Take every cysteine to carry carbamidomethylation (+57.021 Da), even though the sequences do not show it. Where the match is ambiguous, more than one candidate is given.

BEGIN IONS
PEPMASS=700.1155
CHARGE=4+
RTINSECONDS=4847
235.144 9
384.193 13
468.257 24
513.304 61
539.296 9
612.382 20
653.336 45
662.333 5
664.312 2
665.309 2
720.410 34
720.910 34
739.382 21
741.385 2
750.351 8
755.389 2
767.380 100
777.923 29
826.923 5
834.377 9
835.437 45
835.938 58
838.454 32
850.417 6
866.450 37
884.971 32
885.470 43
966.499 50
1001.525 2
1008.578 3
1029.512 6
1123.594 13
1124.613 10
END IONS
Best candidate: RPVDANNVYVDDSLVDWARPLLNR - high
Intensity explained: 94%; Cleavages seen: 11 of 23; Observed mass: 2796.433 Da
Peaks accounted for: b7++ (384.19), b4 (468.26), y8++ (513.30), b5 (539.30), y5 (612.38), b6 (653.34), y12++ (720.41), y12++ iso1 (720.91), a7 (739.38), b7-NH3 (750.35), b7 (767.38), y13++ (777.92), y14-NH3++ (826.92), y14++ (835.44), y14++ iso1 (835.94), a8 (838.45), b8 (866.45), y15++ (884.97), y15++ iso1 (885.47), y16++ (966.50), y8-NH3 (1008.58), b9 (1029.51), y9-NH3 (1123.59)

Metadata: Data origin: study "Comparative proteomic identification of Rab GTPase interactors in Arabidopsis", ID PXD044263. The sample was sourced from Arabidopsis thaliana. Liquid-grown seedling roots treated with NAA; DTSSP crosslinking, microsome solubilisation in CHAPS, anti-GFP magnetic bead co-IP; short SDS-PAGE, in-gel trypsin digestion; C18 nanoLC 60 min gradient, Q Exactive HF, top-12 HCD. Experimental condition: strain: Col-0; material: roots; treatment: naphthyl acetic acid; dose: 5 µM; time: 3 days after treatment (17 days growth); medium: 0.3x Murashige and Skoog, 1% sucrose, liquid; extract: anti-GFP co-immunoprecipitation of crosslinked microsomes. Enzymatic digestion was performed using trypsin.